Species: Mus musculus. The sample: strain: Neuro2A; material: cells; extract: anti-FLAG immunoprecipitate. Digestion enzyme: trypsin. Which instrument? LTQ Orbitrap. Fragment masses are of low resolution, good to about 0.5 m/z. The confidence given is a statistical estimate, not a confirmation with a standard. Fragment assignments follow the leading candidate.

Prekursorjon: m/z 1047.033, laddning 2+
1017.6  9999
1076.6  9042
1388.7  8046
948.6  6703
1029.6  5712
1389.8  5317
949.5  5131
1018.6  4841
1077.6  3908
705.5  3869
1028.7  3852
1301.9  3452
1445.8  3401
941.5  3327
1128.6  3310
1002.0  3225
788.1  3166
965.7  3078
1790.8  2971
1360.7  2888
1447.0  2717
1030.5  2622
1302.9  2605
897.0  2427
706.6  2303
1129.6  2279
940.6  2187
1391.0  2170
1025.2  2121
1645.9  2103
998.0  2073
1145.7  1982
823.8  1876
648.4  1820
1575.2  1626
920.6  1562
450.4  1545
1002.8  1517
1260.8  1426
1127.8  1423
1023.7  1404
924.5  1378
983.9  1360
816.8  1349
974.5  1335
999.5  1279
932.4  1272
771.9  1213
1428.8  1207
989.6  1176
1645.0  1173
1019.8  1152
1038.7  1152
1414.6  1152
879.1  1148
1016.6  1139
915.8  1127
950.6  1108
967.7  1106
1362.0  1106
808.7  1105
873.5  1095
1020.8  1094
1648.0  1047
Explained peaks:
y4	450.4
y6 +PT	648.4
y7 +G	705.5
y9 +SQ	920.6
y10 +P	1017.6
y11 +Q	1145.7
y12 +R	1301.9
y14^2 +C(+57.02)L	788.1
y15 +A	1645.9
y15^2	823.8
y16^2 +F	897.0
y17^2 +S	940.6
b8	948.6
b9 +Q	1076.6
b11 +PS	1260.8
b12 +Q	1388.7
b13 +G	1445.8
b14^2 +P	771.9
b16 +TF	1790.8
y10-H2O	999.5
b13-NH3	1428.8
y7+i	706.6
b8+i	949.5
y10+i	1018.6
b9+i	1077.6
y12+i	1302.9
b12+i	1389.8
b13+i	1447.0
Candidates, best first:
#1 VNSFAC(+57.02)LRQPSQGPTFGVK (confidence 99%)
PTMs: carbamidomethylation on C6 | Molecular formula: C92H145N27O27S | Matched intensity: 60% | Bonds covered: 14 of 18 | Species: Mus musculus | Measured neutral mass: 2092.051 Da | Residues the ladder does not order: V1-N2, C6-L7, G17-K19